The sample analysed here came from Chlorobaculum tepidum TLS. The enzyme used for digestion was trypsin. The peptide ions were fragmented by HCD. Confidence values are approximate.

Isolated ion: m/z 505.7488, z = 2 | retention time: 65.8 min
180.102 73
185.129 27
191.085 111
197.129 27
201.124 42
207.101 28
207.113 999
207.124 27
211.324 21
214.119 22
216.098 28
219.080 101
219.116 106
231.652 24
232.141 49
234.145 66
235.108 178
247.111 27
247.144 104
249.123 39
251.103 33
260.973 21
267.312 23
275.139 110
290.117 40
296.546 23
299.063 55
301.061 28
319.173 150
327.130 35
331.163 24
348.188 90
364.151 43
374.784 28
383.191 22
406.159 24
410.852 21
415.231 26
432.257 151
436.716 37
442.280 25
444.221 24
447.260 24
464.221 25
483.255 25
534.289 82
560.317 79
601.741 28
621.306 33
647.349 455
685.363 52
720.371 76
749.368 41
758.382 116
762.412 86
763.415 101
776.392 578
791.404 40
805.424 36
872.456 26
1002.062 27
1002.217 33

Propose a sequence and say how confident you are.
- SFESQLSGR (confidence 99%)

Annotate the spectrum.
201.124 = int(LS), 207.113 = a2, 216.098 = int(SQ), 232.141 = y2, 235.108 = b2, 319.173 = y3, 364.151 = b3, 415.231 = y4-NH3, 432.257 = y4, 560.317 = y5, 647.349 = y6, 758.382 = y7-H2O, 776.392 = y7
Likely also present: M[Oxidation]AAWSVNSK, 2+, precursor 505.24. Ions: 219.080 = b2, 234.145 = y2, 290.117 = b3, 348.188 = y3, 447.260 = y4, 534.289 = y5, 720.371 = y6, 791.404 = y7